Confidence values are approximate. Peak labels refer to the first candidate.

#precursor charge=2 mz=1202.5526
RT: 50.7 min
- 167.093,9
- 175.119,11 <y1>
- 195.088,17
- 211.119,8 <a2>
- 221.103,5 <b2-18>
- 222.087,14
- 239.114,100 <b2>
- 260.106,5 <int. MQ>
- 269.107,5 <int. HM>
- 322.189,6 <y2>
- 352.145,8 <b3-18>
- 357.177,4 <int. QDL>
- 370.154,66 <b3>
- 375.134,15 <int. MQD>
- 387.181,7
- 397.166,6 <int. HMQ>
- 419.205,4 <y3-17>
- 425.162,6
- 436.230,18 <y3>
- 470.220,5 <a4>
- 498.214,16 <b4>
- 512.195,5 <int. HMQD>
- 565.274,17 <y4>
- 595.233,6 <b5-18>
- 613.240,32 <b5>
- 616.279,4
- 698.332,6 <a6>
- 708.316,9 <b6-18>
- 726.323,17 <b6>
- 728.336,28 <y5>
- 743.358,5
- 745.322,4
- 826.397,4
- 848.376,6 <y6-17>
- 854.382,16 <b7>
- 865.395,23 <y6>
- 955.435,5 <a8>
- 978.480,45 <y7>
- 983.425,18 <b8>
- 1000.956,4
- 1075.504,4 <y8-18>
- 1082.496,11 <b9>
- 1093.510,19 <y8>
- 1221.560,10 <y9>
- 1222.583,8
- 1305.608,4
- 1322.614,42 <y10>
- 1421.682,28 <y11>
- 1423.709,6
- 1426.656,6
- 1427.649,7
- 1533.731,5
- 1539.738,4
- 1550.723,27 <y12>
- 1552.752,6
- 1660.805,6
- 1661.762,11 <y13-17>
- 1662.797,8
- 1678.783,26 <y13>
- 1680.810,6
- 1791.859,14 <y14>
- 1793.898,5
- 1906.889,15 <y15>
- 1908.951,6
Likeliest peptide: THMQDLQEVTQDLHYENFR (confidence 0.99)
Molecular formula: C103H154N30O35S | Monoisotopic mass: 2403.0914 Da | Cleavages seen: 17 of 18 | Source protein: Septin-2 (SEPTIN2, Q15019) | Protein positions: 282-300 | Measured neutral mass: 2403.091 Da

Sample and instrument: The sample is from Homo sapiens. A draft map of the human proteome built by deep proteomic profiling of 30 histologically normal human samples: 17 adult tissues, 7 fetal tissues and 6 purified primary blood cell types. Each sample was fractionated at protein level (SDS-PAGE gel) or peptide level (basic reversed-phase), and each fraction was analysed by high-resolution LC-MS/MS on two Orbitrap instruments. Sample conditions: clinical group: histologically normal; time: adult; material: monocytes; extract: basic reversed-phase peptide fractionation; method: basic reversed-phase fractionation, LTQ Orbitrap Elite; fraction: 05. How were the ions fragmented? By HCD.